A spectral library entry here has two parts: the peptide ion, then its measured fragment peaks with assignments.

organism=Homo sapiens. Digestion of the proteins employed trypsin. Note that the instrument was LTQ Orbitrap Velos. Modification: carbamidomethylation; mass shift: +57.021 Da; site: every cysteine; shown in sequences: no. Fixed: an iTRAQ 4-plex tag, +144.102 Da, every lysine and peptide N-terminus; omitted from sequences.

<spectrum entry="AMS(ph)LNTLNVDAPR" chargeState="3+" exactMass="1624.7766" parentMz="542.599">
<peak_mz>140.082 158.093 171.076 175.119 186.124 187.144 198.087 211.181 212.139 213.187 214.119 216.146 228.134 251.153 255.145 272.172 299.661 307.188 316.211 319.151 322.172 326.182 329.146 341.180 341.678 343.209 347.187 349.692 350.187 363.690 364.187 364.221 372.695 379.227 396.253 406.235 406.730 412.678 416.208 421.684 429.089 441.209 455.223 455.719 458.236 494.763 501.298 529.292 546.319 557.304 567.288 615.341 643.336 654.321 671.348 682.313 700.352 716.388 726.373 741.312 744.384 767.406 784.431 824.349</peak_mz>
<rel_int>0.03 0.03 0.03 0.18 0.11 0.07 0.04 0.03 0.03 0.04 0.05 0.06 0.05 0.34 0.29 0.16 0.07 0.03 0.03 0.03 0.07 0.06 0.04 0.05 0.03 0.82 0.10 0.06 0.05 0.17 0.05 0.03 0.12 0.03 0.28 0.12 0.09 0.07 0.19 0.07 0.04 0.03 0.04 0.04 0.46 0.04 0.07 0.36 0.05 0.27 0.05 0.03 0.35 0.20 1.00 0.07 0.06 0.03 0.47 0.09 0.08 0.04 0.07 0.21</rel_int>
<annotation>"" "y1-NH3" "" "y1" "NV-CO internal" "" "" "" "" "" "NV internal" "b1" "LN internal" "" "y2-NH3" "y2" "" "" "" "" "" "y3-NH3" "NVD internal" "" "" "y3" "b2" "" "" "" "" "" "" "" "" "" "" "" "b3-H3PO4" "" "" "y4-NH3" "" "" "y4" "" "" "b4-H3PO4" "" "y5" "" "" "b5-H3PO4" "y6-NH3" "y6" "" "" "" "" "b5" "b6-H3PO4" "y7-NH3" "y7" "b6-H2O"</annotation>
</spectrum>
Probability correct: 99%

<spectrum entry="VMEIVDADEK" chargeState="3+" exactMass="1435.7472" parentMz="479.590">
<peak_mz>101.107 110.071 112.087 123.117 136.076 140.144 141.066 145.108 154.048 158.093 159.076 163.119 175.119 186.113 187.071 215.103 216.182 228.183 244.178 245.078 256.131 261.171 265.165 288.203 291.215 292.169 322.188 362.254 375.219 378.249 399.261 402.247 408.266 418.252 420.258 429.090 429.276 433.219 438.283 444.262 444.583 446.594 447.266 469.263 476.267 503.261 504.261 517.276 532.298 535.285 570.347 583.338 588.261 589.352 599.338 606.323 617.346 647.330 675.309 703.338 716.412 721.349 776.357 831.442</peak_mz>
<rel_int>0.03 0.02 0.03 0.02 0.09 0.05 0.04 0.12 0.03 0.03 0.12 0.05 0.19 0.03 0.09 0.09 0.04 0.02 0.11 0.02 0.03 0.02 0.07 0.05 0.38 0.03 0.02 0.02 0.08 0.03 0.03 0.25 0.05 0.03 0.49 0.11 0.82 0.03 0.07 0.03 0.06 0.02 0.02 0.03 0.07 0.03 1.00 0.03 0.03 0.31 0.04 0.03 0.03 0.07 0.02 0.14 0.52 0.03 0.04 0.04 0.04 0.21 0.03 0.07</rel_int>
<annotation>"" "" "" "" "" "" "" "cleaved tag" "" "" "DA-CO internal" "" "" "" "DA internal" "VD internal" "a1" "" "b1" "DE internal" "" "" "" "" "y1" "" "" "" "b2" "" "" "y2-H2O" "" "" "y2" "" "" "" "" "" "" "" "" "" "a3" "" "b3" "y3-H2O" "" "y3" "" "" "" "a4" "b4-H2O" "y4" "b4" "" "" "y5-H2O" "b5" "y5" "" "b6"</annotation>
</spectrum>
Probability correct: 99%